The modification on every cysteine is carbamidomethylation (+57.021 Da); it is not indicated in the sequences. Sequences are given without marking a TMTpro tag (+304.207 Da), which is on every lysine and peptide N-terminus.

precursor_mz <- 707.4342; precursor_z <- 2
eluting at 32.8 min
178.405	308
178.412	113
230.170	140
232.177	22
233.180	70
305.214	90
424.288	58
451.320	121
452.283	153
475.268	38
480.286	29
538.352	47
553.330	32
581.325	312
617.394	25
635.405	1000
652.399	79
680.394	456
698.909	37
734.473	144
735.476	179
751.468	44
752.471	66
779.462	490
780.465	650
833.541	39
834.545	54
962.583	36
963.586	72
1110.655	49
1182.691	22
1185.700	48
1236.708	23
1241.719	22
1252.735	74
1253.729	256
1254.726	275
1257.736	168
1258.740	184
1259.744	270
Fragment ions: {"451.320": "y(1)", "538.352": "y(2)", "635.405": "y(3)", "734.473": "y(4)", "833.541": "y(5)", "962.583": "y(6)", "452.283": "b(1)", "581.325": "b(2)", "680.394": "b(3)", "779.462": "b(4)", "617.394": "y(3)-H2O", "424.288": "a(1)", "553.330": "a(2)", "652.399": "a(3)", "751.468": "a(4)", "305.214": "whole tag"}
Suggested sequence: FEVVPSK (confidence 99%)
Elemental formula: C54[13C]14H110N10[15N]4O17
Precursor error: +1.0 ppm
Cleavages seen: 6 of 6
From protein: Probable bifunctional dTTP/UTP pyrophosphatase/methyltransferase protein (ASMTL, O95671)
Organism: Homo sapiens
Observed mass: 1412.854 Da

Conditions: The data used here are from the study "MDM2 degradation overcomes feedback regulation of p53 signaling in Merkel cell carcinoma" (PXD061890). Sampled organism(s): Homo sapiens. Proteins were proteolysed with trypsin. Fragmentation by HCD; spectra measured on Orbitrap Fusion Lumos.